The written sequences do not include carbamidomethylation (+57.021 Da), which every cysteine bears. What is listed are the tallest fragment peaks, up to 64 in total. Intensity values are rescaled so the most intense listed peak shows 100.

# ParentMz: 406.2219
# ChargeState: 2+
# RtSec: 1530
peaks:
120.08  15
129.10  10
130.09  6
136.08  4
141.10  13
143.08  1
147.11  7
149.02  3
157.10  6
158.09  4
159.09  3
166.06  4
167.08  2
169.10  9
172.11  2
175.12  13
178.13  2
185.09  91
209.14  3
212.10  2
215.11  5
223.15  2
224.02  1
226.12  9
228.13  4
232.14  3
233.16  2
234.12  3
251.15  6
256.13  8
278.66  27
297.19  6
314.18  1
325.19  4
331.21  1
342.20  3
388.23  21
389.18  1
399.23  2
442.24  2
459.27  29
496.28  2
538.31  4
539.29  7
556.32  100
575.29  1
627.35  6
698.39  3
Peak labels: 141.10 [int(AP-28)], 143.08 [int(AA)], 157.10 [a2], 158.09 [y1-17], 167.08 [b2-18], 169.10 [int(AP)], 175.12 [y1], 185.09 [b2], 215.11 [y2-17], 226.12 [int(PAG)], 228.13 [a3], 232.14 [y2], 256.13 [b3], 278.66 [y6(2+)], 314.18 [y7(2+)], 325.19 [int(PAGV)], 331.21 [y3], 388.23 [y4], 442.24 [y5-17], 459.27 [y5], 539.29 [y6-17], 556.32 [y6], 627.35 [y7], 698.39 [y8]
ID: [Acetyl]-AAAPAGVGR - almost certain
PTMs: acetylation on the N-terminus | Molecular formula: C34H58N12O11 | Calculated monoisotopic mass: 810.4348 Da | Mass error: -6.8 ppm | Cleavages seen: 8 of 8 | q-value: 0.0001 | Organism: Mus musculus

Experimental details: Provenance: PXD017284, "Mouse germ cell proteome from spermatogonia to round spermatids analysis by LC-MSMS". The sample is from Mus musculus. Sample details: material: male germ cells; fraction: fraction 2. Proteins were digested with trypsin. Fragmentation: HCD; instrument: Q Exactive HF.